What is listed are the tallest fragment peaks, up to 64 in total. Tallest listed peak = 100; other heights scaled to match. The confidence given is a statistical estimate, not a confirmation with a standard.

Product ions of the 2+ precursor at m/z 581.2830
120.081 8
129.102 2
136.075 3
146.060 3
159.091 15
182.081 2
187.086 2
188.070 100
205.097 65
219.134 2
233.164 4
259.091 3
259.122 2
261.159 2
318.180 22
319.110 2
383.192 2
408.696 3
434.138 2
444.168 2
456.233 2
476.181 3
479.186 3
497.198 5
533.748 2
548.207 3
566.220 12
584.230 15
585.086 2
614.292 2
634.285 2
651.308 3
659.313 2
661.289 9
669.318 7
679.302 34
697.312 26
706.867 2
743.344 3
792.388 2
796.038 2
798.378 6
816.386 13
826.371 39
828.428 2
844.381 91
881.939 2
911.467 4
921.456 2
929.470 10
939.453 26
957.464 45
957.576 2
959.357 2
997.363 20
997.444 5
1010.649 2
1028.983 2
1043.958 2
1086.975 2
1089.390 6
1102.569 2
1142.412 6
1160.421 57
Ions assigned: y1 (205.097) | y2 (318.180) | b2 (259.091) | b4 (497.198) | b5 (584.230) | b6 (697.312) | b7 (844.381) | b8 (957.464) | y1-18 (187.086) | b4-18 (479.186) | b5-18 (566.220) | b6-18 (679.302) | b7-18 (826.371) | b8-18 (939.453) | a6 (669.318) | a7 (816.386) | a8 (929.470) | internal IF-28 (233.164) | internal IF (261.159) | Imm-F (120.081) | Imm-W (159.091)
Possible identities:
* EETHSIFLW, 0.99
Chemical formula: C55H76N12O16
Intensity explained: 61%
Bond coverage: 6 of 8
Species: Homo sapiens
Observed mass: 1160.551 Da

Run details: Source species: Homo sapiens. Experimental condition: strain: C8166; material: T cell line cells; treatment: HIV-1 IIIB infection; extract: HLA class I-bound peptides (W6/32 immunoprecipitation). There was no protease digestion in this experiment. The peptides were measured on Orbitrap Fusion Lumos.